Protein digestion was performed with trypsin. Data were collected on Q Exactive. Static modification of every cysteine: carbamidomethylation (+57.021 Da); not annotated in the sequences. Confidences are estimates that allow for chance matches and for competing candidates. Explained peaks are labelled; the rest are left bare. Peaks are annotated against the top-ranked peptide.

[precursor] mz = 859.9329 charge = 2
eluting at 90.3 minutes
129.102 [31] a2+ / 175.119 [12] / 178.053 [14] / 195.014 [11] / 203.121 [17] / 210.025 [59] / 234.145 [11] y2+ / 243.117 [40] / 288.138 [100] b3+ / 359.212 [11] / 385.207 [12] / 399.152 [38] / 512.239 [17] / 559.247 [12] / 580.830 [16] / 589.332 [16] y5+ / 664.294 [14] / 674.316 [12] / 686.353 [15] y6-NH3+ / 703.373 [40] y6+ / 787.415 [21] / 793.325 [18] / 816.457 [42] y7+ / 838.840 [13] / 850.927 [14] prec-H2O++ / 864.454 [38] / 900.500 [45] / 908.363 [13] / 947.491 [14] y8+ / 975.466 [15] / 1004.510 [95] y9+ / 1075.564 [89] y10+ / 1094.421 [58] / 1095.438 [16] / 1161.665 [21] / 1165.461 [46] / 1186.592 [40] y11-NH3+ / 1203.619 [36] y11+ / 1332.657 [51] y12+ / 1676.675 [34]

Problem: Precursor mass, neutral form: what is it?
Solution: 1717.851 Da, from (m/z − 1.00728) × 2.

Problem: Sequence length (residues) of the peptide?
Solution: 16 residues.

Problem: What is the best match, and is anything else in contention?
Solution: GVMVEQAGMLNNQLSK (prob. 99%)

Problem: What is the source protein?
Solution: PvdL (pvdL, Q9I157), residues 3879 to 3894.

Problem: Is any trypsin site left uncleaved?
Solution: No missed cleavages.

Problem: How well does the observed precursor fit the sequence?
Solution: The theoretical m/z is 859.9318, which gives an error of +1.2 ppm.

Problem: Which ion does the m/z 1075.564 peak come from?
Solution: m/z 1075.564 is labelled y10+, which refers to the last 10 residues (AGMLNNQLSK), charge 1+.